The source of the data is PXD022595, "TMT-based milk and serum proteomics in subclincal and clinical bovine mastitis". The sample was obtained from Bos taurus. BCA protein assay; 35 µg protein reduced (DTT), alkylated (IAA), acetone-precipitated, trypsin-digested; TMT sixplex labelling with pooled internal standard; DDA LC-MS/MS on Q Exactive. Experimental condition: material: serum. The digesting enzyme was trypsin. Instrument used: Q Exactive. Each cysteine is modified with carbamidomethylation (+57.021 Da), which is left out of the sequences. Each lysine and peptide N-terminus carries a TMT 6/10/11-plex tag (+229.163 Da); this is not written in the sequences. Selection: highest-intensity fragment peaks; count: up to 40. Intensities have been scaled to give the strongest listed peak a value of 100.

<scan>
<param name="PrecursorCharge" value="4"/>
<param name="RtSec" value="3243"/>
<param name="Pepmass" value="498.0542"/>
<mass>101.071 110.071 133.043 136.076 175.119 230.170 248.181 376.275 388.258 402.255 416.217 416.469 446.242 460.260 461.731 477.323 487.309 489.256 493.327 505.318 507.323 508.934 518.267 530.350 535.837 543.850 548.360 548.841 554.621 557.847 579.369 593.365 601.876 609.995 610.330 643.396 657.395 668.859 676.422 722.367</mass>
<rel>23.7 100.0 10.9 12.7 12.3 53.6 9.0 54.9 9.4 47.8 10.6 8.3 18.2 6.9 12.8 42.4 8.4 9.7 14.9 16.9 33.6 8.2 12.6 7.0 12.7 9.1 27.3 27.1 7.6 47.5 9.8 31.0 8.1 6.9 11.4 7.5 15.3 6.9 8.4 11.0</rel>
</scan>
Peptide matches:
1) ESKPLTAQQATK [0.99]
Formula: C79[13C]12H156N19[15N]3O26 | Error: +0.1 ppm | Intensity explained: 55% | Backbone bonds with an ion: 9 of 11 | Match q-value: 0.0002 | Observed mass: 1988.188 Da
Annotated peaks: 101.071 (imm(Q)) | 230.170 (whole tag) | 376.275 (y1) | 402.255 (b3++) | 446.242 (b2) | 477.323 (y2) | 507.323 (b5++) | 530.350 (y3-H2O) | 548.360 (y3) | 548.841 (b6-H2O++) | 557.847 (b6++) | 593.365 (b7++) | 657.395 (b8++) | 676.422 (y4)